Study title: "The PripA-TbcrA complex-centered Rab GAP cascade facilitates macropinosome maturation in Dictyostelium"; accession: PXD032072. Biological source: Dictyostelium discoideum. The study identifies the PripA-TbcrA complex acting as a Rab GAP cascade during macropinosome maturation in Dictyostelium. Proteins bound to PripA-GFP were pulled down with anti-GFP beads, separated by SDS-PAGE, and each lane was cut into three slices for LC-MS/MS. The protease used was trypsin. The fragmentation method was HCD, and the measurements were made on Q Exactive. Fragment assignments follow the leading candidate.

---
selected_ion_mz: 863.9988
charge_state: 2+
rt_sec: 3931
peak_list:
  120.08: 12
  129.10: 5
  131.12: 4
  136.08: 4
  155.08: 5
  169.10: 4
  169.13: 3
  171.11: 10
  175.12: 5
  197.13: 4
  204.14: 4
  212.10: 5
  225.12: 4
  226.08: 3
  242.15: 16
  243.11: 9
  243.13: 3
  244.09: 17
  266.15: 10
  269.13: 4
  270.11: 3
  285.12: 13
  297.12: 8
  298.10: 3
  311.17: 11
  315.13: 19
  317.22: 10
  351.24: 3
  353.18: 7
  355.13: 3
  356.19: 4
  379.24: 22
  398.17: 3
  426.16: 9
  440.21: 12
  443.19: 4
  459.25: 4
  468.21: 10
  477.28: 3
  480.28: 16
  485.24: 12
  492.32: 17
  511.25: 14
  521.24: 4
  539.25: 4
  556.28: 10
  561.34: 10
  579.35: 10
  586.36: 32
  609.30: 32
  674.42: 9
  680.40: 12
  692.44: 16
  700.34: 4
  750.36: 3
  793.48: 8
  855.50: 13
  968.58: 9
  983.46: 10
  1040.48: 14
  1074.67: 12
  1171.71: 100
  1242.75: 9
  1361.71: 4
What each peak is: 129.10 -> y1-H2O; 136.08 -> immonium Y; 169.10 -> internal AP; 171.11 -> b2; 204.14 -> y2; 226.08 -> internal NE-H2O; 242.15 -> b3; 243.11 -> internal GAN; 244.09 -> internal NE; 266.15 -> internal APP; 297.12 -> internal ANE-H2O; 315.13 -> internal ANE; 317.22 -> y3; 356.19 -> b4; 379.24 -> internal PPAI; 468.21 -> b5-NH3; 477.28 -> internal ISIY; 480.28 -> y4; 485.24 -> b5; 492.32 -> internal PPAII; 539.25 -> b6-NH3; 556.28 -> b6; 579.35 -> internal PPAIIS; 586.36 -> y11 2+; 680.40 -> y6; 793.48 -> y7; 1074.67 -> y10; 1171.71 -> y11; 1242.75 -> y12
Suggested sequence: LGANEAPPAIISIYLGK (99%)
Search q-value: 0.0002; Observed mass: 1725.983 Da